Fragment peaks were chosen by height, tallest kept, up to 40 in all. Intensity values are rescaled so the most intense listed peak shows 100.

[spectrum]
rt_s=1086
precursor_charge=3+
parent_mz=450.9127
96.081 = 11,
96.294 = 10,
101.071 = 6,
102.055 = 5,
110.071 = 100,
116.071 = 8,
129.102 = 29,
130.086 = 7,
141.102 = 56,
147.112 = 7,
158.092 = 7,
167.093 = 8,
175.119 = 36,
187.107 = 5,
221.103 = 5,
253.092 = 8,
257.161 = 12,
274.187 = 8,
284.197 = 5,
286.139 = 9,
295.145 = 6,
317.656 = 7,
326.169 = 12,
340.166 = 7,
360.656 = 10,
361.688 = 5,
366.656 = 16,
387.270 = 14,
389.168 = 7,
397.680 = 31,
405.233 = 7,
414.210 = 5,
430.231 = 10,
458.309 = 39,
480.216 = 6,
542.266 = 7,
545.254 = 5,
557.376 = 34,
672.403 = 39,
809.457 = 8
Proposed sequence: [+57.0215]-KNNQHDVAIVR - uncertain, 45%
Peak annotations: 175.119 -> y1+, 274.187 -> y2+, 387.270 -> y3+, 458.309 -> y4+, 557.376 -> y5+, 672.403 -> y6+, 809.457 -> y7+, 405.233 -> y7++, 414.210 -> b3+, 542.266 -> b4+, 340.166 -> b5++, 397.680 -> b6++, 158.092 -> y1-NH3+, 257.161 -> y2-NH3+, 389.168 -> b6-NH3++, 253.092 -> int HD, 284.197 -> int VAI, 286.139 -> int DVA, 480.216 -> int QHDV, 101.071 -> Imm-Q, 110.071 -> Imm-H

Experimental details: The sample was taken from Escherichia coli. Proteins were digested with trypsin. Instrument used: Q Exactive. Fragmentation used: HCD.